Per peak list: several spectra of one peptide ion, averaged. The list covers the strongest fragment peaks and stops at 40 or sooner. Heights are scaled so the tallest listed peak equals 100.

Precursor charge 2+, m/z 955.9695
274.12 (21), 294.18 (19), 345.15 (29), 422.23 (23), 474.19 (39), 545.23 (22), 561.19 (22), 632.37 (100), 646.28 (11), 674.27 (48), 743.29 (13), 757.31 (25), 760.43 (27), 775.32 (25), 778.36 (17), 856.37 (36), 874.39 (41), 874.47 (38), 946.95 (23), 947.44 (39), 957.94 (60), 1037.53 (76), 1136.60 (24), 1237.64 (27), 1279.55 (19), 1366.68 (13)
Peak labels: y2 at 294.18, y3 at 422.23, y5 at 632.37, y6 at 760.43, y7 at 874.47, y8 at 1037.53, y9 at 1136.60, y10 at 1237.64, y11 at 1366.68, b2 at 274.12, b3 at 345.15, b4 at 474.19, b5 at 545.23, b6 at 674.27, b7 at 775.32, b8 at 874.39, b11 at 1279.55, b7-H2O at 757.31, b8-H2O at 856.37, a6 at 646.28, parent-H2O 2+ at 946.95, parent-NH3 2+ at 947.44
Match: IC(+57.02)AEAETVYNQPLQFK (confidence 0.99)
Mods: carbamidomethylation on C2 | Chemical formula: C85H131N21O27S

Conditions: Species of origin: Zea mays. Spectra were acquired by CID fragmentation.